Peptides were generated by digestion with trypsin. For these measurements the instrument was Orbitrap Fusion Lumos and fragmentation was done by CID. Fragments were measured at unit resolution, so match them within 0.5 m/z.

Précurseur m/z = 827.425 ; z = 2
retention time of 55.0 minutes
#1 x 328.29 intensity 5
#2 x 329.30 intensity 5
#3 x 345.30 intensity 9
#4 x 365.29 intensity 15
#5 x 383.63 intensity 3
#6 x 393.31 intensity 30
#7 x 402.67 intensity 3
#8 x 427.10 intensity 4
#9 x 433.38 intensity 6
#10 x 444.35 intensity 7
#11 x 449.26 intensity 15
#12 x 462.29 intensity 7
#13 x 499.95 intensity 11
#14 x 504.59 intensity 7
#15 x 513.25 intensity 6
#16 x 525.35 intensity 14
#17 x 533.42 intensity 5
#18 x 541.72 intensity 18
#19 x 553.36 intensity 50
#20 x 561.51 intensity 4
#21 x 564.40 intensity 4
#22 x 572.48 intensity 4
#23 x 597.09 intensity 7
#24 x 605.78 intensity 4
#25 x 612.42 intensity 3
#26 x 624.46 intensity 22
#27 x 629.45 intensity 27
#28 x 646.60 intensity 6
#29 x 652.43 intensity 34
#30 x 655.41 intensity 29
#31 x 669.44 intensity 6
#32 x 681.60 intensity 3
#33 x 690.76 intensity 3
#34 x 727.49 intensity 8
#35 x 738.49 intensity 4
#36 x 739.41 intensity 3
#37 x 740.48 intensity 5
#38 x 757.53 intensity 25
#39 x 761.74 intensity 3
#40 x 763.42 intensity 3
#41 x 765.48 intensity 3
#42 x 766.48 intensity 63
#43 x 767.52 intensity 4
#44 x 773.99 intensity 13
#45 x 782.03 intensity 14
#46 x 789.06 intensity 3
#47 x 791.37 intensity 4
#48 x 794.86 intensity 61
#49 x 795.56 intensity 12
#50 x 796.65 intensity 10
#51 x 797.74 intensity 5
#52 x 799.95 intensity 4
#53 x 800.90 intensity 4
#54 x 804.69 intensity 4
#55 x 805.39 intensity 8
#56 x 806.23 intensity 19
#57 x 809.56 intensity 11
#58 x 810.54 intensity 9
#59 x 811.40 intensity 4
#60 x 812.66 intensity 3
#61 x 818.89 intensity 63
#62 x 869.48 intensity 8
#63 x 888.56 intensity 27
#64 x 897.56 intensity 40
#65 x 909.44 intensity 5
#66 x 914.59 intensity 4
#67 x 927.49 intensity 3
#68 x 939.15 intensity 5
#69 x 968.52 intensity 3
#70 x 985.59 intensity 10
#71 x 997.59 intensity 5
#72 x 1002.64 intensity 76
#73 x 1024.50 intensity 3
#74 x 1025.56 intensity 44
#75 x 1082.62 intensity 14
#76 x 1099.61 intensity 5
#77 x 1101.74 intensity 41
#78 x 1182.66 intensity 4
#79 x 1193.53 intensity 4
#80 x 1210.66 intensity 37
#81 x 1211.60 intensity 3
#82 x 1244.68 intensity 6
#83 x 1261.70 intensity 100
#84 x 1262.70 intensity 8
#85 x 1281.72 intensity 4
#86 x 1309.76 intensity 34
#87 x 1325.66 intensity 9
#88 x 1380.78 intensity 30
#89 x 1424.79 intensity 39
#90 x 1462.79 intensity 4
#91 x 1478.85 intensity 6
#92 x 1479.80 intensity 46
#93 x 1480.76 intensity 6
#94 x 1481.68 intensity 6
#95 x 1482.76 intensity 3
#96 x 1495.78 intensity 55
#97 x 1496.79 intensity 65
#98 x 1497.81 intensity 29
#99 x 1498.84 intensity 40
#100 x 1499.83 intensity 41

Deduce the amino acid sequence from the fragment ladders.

Precursor m/z = 827.425, charge = 2+, neutral mass = 1652.835 Da.

y series, read from the C-terminus, starting from water plus a proton (19.018):
y? 345.30: +326.28 = a gap consistent with Y + Y
y? 444.35: +99.05 = V
y? 572.48: +128.13 = Q
y? 629.45: +56.97 = G
y? 757.53: +128.08 = Q
y? 888.56: +131.03 = M
y? 1002.64: +114.08 = N
y? 1101.74: +99.10 = V
y? 1261.70: +159.96 = C(+57.02)
Last y ion to whole peptide (MH+): 392.14 = Y with the terminal +229.16

b ladder as read from the N-terminus, with a proton (1.007) as the base:
b1 393.31: +392.30 = Y with the terminal +229.16
b2 553.36: +160.05 = C(+57.02)
b3 652.43: +99.07 = V
b4 766.48: +114.05 = N
b5 897.56: +131.08 = M
b6 1025.56: +128.00 = Q
b7 1082.62: +57.06 = G
b8 1210.66: +128.04 = Q
b9 1309.76: +99.10 = V
b10 1380.78: +71.02 = A
b11 1479.80: +99.02 = V
Gap between the last b ion and the whole peptide (MH+, less water): 156.03 = R

Match: (tmt)-YC(cam)VNMQGQVAVR, calculated mass 1652.833 Da.

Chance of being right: 99%
Fragment matches:
328.29  y3-NH3+
345.30  y3+
365.29  a1+
393.31  b1+
444.35  y4+
525.35  a2+
553.36  b2+
572.48  y5+
612.42  y6-NH3+
624.46  a3+
629.45  y6+
652.43  b3+
738.49  a4+
740.48  y7-NH3+
757.53  y7+
766.48  b4+
767.52  b4+ 13C
818.89  prec-H2O++
869.48  a5+
888.56  y8+
897.56  b5+
985.59  y9-NH3+
997.59  a6+
1002.64  y9+
1025.56  b6+
1082.62  b7+
1101.74  y10+
1182.66  a8+
1193.53  b8-NH3+
1210.66  b8+
1211.60  b8+ 13C
1244.68  y11-NH3+
1261.70  y11+
1262.70  y11+ 13C
1281.72  a9+
1309.76  b9+
1380.78  b10+
1462.79  b11-NH3+
1479.80  b11+
1480.76  b11+ 13C